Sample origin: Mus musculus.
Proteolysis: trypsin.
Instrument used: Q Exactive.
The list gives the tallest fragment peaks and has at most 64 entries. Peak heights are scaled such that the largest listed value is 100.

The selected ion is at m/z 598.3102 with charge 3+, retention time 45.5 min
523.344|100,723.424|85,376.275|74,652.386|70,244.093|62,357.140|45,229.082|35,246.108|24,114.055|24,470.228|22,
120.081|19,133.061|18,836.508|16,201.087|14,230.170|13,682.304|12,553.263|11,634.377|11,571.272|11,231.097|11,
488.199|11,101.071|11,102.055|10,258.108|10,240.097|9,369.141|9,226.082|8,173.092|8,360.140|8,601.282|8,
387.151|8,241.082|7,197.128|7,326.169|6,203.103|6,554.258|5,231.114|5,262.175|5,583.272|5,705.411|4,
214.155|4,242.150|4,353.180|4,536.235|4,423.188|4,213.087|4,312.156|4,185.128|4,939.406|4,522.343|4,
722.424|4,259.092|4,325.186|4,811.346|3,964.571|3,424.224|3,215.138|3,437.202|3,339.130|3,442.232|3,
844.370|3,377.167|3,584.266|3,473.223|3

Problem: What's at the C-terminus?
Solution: K, lysine.

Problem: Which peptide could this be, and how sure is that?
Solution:
1. (ac)-ADQLTEEQIAEFK(tmt) (confident)

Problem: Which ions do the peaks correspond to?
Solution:
| m/z | ion |
|---|---|
| 523.344 | y2 |
| 723.424 | y4 |
| 376.275 | y1 |
| 652.386 | y3 |
| 244.093 | internal DQ |
| 357.140 | b3 |
| 229.082 | b2 |
| 114.055 | b1 |
| 470.228 | b4 |
| 120.081 | imm. F |
| 836.508 | y5 |
| 201.087 | a2 |
| 230.170 | cleaved tag |
| 682.304 | b6-H2O |
| 553.263 | b5-H2O |
| 634.377 | y3-H2O |
| 571.272 | b5 |
| 231.097 | internal TE |
| 488.199 | internal TEEQ |
| 101.071 | imm. Q |
| 102.055 | imm. E |
| 258.108 | internal EQ |
| 240.097 | internal EQ-H2O |
| 369.141 | internal EEQ-H2O |
| 360.140 | internal TEE |
| 387.151 | internal EEQ |
| 241.082 | internal EE-H2O |
| 197.128 | internal LT-H2O |
| 203.103 | internal TE-CO |
| 262.175 | y2 2+ |
| 705.411 | y4-H2O |
| 214.155 | internal QL-CO |
| 242.150 | internal QL |
| 213.087 | internal TE-H2O |
| 185.128 | internal IA |
| 939.406 | b8-H2O |
| 259.092 | internal EE |
| 811.346 | b7-H2O |
| 964.571 | y6 |
| 215.138 | internal LT |
| 339.130 | b3-H2O |
| 442.232 | a4 |
| 473.223 | internal LTEE |

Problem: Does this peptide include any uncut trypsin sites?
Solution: None present.